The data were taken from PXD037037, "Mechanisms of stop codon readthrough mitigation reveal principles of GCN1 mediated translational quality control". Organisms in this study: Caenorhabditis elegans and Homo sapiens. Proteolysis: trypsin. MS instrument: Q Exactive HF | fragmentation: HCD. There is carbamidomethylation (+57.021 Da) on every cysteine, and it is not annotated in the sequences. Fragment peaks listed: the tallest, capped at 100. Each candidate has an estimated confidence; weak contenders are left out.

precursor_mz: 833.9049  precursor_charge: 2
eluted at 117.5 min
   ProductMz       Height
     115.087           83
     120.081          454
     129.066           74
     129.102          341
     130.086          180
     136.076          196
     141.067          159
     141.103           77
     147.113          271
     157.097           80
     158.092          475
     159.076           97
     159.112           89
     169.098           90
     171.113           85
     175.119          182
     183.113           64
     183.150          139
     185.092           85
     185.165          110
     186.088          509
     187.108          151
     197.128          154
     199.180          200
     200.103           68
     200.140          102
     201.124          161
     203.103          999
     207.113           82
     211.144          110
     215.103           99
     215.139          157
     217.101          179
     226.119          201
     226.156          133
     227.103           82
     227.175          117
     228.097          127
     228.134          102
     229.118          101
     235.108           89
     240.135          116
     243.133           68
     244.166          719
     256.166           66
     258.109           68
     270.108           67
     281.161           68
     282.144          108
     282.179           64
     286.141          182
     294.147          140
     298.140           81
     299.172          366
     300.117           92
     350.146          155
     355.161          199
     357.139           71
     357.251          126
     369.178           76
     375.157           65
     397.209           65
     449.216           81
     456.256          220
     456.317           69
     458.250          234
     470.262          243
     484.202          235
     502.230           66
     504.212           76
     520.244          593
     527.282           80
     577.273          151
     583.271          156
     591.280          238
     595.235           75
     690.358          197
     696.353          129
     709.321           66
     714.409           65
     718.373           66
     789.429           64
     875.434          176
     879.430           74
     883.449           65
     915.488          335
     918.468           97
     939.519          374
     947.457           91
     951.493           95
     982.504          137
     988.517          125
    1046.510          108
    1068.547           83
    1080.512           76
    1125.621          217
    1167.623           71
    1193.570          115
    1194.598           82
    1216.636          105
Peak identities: y1 +K = 147.113, y2 +M(+15.99) = 294.147, y4 +PE = 520.244, y5 +A = 591.280, y6 +V = 690.358, y9 +DAA = 947.457, y10 +V = 1046.510, b2 +FS = 235.108, y1-18 = 129.102, y1-17 = 130.086, y4-18 = 502.230, y5-64 = 527.282, y9-64 = 883.449, b2-18 = 217.101, b5-18 = 504.212, a2 = 207.113, Imm-F = 120.081
Peptide call: FSASEVVDAAVAPEM(+15.99)K [99%]
Formula: C72H115N17O26S; Monoisotopic mass: 1665.7920 Da; Precursor mass error: +2.0 ppm; Intensity explained: 21%; Bond coverage: 8 of 15; Protein: Transmembrane protein 70 homolog, mitochondrial (CELE_F32D8.5, Q9U3H0); Residues: 167-182; Measured neutral mass: 1665.795 Da; Residues the ladder does not order: F1-S2, A3-V6, D8-A10, P13-E14